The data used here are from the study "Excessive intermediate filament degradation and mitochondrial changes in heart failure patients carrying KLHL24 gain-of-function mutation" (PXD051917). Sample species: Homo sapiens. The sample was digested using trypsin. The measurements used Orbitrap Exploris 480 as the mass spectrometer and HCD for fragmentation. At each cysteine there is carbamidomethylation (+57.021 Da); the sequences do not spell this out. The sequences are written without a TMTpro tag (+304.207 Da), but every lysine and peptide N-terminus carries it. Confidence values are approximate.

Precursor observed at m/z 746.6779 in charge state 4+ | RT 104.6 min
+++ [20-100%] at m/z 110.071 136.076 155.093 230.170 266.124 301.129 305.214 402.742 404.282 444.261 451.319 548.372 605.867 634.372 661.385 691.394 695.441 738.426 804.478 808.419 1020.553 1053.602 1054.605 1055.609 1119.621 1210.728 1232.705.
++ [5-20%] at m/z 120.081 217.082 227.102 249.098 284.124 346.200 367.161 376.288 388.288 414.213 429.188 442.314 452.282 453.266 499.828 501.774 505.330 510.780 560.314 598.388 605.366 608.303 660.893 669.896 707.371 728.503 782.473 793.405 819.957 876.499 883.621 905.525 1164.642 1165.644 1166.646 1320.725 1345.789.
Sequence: VTEGLTDVILYHQPDDKK (confident)
Mass error: -0.8 ppm
Share of listed intensity explained: 62%
Backbone bonds with an ion: 16 of 17
Species: Homo sapiens
Order not fixed by the main ion series: P14-D15
Peak assignments: 451.319: y1 | 883.621: y2 | 442.314: y2 2+ | 499.828: y3 2+ | 1210.728: y5 | 605.867: y5 2+ | 669.896: y6 2+ | 738.426: y7 2+ | 819.957: y8 2+ | 876.499: y9 2+ | 404.282: b1 | 505.330: b2 | 634.372: b3 | 691.394: b4 | 804.478: b5 | 905.525: b6 | 1020.553: b7 | 1119.621: b8 | 1232.705: b9 | 1345.789: b10 | 660.893: y6-H2O 2+ | 661.385: y6-NH3 2+ | 376.288: a1 | 217.082: int(TD) | 266.124: int(HQ) | 301.129: int(YH) | 414.213: int(LYH) | 429.188: int(YHQ) | 110.071: imm(H) | 136.076: imm(Y) | 305.214: intact tag
Probable co-eluting peptide: MGDVTPEGTYVSPFK/3 at m/z 746.06, with 598.388: y2 | 608.303: b3 | 695.441: y3 | 707.371: b4 | 782.473: y4 | 808.419: b5